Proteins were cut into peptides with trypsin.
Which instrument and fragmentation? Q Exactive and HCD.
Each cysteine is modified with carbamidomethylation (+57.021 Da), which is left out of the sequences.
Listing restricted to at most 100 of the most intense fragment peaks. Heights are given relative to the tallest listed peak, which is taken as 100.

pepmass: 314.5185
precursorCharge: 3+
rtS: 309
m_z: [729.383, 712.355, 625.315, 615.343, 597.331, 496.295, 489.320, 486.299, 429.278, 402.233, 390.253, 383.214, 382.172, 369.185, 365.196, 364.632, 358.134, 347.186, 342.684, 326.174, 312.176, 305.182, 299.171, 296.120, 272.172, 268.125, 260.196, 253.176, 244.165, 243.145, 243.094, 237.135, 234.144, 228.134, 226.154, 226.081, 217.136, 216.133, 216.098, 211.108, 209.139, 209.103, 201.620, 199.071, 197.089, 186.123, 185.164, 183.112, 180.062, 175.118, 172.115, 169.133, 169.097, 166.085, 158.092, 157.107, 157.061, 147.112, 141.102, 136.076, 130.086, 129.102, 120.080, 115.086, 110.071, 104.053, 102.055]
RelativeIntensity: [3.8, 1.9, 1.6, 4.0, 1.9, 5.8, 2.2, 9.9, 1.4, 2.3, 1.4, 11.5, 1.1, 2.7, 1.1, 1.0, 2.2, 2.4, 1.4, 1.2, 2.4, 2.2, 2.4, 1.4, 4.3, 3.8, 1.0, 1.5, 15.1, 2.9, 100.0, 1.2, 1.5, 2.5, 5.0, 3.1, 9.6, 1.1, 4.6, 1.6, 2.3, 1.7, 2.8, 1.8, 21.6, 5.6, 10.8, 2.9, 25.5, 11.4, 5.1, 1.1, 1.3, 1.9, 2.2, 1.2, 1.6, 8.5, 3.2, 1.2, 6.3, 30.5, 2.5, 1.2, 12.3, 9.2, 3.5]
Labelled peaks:
- 102.055: immonium E
- 129.102: y1-H2O+
- 130.086: y1-NH3+
- 147.112: y1+
- 185.164: a2+
- 226.154: y2-H2O+
- 244.165: y2+
- 299.171: y6-H2O++
- 365.196: y7++
- 429.278: y4+
- 486.299: y5+
- 597.331: y6-H2O+
- 615.343: y6+
- 712.355: y7-NH3+
- 729.383: y7+
Top hit: VINEGGKPK
Confidence: 0.98
Mods: none | Calculated monoisotopic mass: 940.5342 Da | Mass error: -0.5 ppm | Cleavages seen: 6 of 8 | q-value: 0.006 | Protein match: Hsp70 family ATPase (DASC09_040160, A0AAV5QQ49) | Observed mass: 940.534 Da | Order not fixed by the main ion series: V1-I2, G6-K7